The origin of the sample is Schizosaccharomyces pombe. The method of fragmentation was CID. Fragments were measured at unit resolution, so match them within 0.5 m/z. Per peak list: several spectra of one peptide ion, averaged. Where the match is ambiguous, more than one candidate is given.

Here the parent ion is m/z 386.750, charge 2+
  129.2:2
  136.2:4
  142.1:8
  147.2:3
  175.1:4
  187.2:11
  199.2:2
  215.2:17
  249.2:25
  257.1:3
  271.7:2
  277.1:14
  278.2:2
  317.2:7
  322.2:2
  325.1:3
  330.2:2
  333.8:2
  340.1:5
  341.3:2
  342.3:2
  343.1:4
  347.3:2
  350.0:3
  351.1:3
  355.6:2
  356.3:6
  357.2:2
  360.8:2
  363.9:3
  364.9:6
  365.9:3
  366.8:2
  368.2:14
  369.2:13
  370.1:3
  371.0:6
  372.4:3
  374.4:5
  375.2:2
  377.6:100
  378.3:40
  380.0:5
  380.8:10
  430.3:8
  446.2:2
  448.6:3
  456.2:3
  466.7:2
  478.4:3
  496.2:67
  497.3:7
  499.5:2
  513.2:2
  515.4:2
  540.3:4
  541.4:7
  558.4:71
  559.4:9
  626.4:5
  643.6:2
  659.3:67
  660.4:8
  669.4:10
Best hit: ITQLGIK
P(correct): 99%
PTMs: none
Share of listed intensity explained: 48%
Bond coverage: 5 of 6
Protein's organism: Schizosaccharomyces pombe
Order not fixed by the main ion series: G5-I6
Labelled peaks:
y1-H2O: 129.2
y1: 147.2
a2: 187.2
b2: 215.2
y3: 317.2
b3-H2O: 325.1
p-H2O++: 377.6
y4: 430.3
b4: 456.2
y5: 558.4
y5 isotope: 559.4
b6: 626.4
y6: 659.3
y6 isotope: 660.4